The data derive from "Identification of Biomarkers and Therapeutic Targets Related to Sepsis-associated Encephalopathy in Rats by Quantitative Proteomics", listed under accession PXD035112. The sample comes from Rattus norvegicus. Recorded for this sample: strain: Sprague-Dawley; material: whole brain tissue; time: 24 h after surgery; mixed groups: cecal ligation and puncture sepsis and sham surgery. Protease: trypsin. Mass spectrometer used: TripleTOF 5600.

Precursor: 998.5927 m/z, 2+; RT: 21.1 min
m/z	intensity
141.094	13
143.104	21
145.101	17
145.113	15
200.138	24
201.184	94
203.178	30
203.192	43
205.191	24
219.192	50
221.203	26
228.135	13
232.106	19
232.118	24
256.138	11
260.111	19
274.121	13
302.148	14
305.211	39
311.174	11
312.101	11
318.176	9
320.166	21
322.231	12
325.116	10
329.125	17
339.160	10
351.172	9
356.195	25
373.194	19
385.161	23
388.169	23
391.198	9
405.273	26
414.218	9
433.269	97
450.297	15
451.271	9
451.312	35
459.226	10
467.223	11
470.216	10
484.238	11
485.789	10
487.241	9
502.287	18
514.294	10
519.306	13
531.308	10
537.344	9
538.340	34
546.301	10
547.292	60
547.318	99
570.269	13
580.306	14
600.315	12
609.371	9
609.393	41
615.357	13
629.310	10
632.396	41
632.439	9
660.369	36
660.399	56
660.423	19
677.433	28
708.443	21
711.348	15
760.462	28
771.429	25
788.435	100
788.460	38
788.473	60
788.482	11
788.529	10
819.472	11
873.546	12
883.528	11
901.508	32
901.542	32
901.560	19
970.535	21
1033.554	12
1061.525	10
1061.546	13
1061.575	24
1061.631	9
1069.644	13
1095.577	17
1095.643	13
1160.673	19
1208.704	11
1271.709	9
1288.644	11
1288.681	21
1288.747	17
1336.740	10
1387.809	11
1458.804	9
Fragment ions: 451.312 -> y1 +K(itraq8), 538.340 -> y2 +S, 609.393 -> y3 +A, 708.443 -> y4 +V, 1208.704 -> y8, 1336.740 -> y9 +Q, 433.269 -> b1 +(itraq8)-Q, 547.318 -> b2 +N, 660.399 -> b3 +L, 788.460 -> b4 +Q, 901.542 -> b5 +I, 1061.575 -> b6 +C(cam), 1288.681 -> b8 +VQ, 1458.804 -> b10 +VA, 819.472 -> y5-NH3, 660.369 -> y9-NH3 2+, 771.429 -> b4-NH3, 883.528 -> b5-H2O, 405.273 -> a1, 632.396 -> a3, 760.462 -> a4, 873.546 -> a5, 356.195 -> int. NLQ, 373.194 -> int. IC(cam)V, 305.211 -> whole tag
Hits:
#1 (itraq8)-QNLQIC(cam)VQVASK(itraq8) - 0.99
Monoisotopic mass: 1995.1397 Da | Precursor error: +15.6 ppm | Intensity explained: 36% | Bond coverage: 10 of 11 | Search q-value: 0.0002 | From protein: Clathrin heavy chain (Cltc, A0A8I6AGZ0) | Protein positions: 677-688 | Taxon: Rattus norvegicus | Residues whose order the peaks leave open: V7-Q8